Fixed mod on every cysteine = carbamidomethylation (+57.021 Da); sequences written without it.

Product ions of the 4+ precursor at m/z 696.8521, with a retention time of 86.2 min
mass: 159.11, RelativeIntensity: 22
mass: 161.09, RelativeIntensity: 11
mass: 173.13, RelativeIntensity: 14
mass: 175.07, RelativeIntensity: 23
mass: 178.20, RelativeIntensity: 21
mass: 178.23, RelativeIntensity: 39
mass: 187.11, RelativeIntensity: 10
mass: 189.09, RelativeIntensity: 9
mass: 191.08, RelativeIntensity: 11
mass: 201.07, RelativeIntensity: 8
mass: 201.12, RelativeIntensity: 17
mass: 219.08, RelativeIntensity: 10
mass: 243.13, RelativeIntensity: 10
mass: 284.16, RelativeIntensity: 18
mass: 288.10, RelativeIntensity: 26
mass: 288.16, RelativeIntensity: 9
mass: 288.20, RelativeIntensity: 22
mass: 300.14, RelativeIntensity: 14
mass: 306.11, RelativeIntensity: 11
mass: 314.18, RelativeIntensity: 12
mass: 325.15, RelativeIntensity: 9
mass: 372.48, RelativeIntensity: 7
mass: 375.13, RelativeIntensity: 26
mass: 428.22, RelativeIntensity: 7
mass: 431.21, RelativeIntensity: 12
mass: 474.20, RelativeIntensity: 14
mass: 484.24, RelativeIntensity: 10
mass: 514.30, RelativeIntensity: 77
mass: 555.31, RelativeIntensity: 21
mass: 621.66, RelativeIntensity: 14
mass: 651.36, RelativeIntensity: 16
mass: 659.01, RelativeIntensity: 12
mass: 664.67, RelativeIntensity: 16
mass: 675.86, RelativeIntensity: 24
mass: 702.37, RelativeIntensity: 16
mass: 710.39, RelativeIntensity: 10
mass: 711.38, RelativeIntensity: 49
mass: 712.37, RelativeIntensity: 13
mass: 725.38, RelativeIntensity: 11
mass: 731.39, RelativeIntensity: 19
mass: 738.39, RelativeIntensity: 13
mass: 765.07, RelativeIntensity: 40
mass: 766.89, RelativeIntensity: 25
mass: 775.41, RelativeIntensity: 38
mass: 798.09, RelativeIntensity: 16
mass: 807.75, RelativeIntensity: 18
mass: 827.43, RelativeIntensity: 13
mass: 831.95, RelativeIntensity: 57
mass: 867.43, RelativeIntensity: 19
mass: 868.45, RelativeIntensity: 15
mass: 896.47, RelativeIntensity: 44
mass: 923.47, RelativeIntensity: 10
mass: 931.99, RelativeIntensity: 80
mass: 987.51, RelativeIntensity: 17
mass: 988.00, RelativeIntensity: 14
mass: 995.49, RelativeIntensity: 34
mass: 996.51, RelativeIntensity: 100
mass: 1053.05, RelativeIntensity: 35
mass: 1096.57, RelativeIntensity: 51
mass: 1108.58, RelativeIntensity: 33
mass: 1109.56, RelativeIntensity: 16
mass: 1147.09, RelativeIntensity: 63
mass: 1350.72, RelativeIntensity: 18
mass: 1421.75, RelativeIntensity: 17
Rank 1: SSMSVTSLEAELQAK(+114.04)IQESHPELR
Confidence: 99%
Other possibilities: n/a
Modifications: a diglycine remnant of ubiquitin on K15 | Molecular formula: C116H194N34O43S | Cleavages seen: 20 of 23 | Species: Homo sapiens | Observed mass: 2783.379 Da
Identified fragments: 996.51 = y16 2+, 931.99 = y15 2+, 514.30 = y4, 1147.09 = y19 2+, 831.95 = y13 2+, 1096.57 = y18 2+, 711.38 = y11 2+, 896.47 = y14 2+, 765.07 = y19 3+, 775.41 = y12 2+, 1053.05 = y17 2+, 995.49 = y8, 1108.58 = y9, 375.13 = b4-H2O, 288.10 = b3-H2O, 766.89 = y12-NH3 2+, 675.86 = y10 2+, 175.07 = b2, 288.20 = y2, 159.11 = SV-CO internal, 867.43 = y7, 731.39 = y18 3+, 1350.72 = y10, 201.12 = VT internal, 987.51 = y16-H2O 2+, 1421.75 = y11, 651.36 = y5, 702.37 = y17 3+, 798.09 = y20 3+, 664.67 = y16 3+, 988.00 = y16-NH3 2+, 474.20 = b5-H2O, 173.13 = VT-CO internal, 621.66 = y15 3+, 738.39 = y6, 431.21 = TSLE internal, 191.08 = SM-CO internal, 306.11 = b3, 161.09 = TS-CO internal, 243.13 = LE internal, 219.08 = SM internal, 187.11 = SV internal, 923.47 = y15-NH3 2+, 189.09 = TS internal, 288.16 = SVT internal, 201.07 = SM-H2O internal

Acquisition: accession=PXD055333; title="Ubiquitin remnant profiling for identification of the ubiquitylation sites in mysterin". organism=Homo sapiens. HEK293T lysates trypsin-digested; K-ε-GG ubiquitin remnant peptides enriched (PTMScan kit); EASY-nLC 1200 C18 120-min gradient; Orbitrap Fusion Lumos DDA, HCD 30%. Sample details: strain: HEK293T; material: cells; genotype: mysterin RING finger mutant (H4014N) overexpression; extract: K-ε-GG ubiquitin remnant peptide enrichment. Enzymatic digestion was performed using trypsin. Setup: Orbitrap Fusion Lumos, HCD.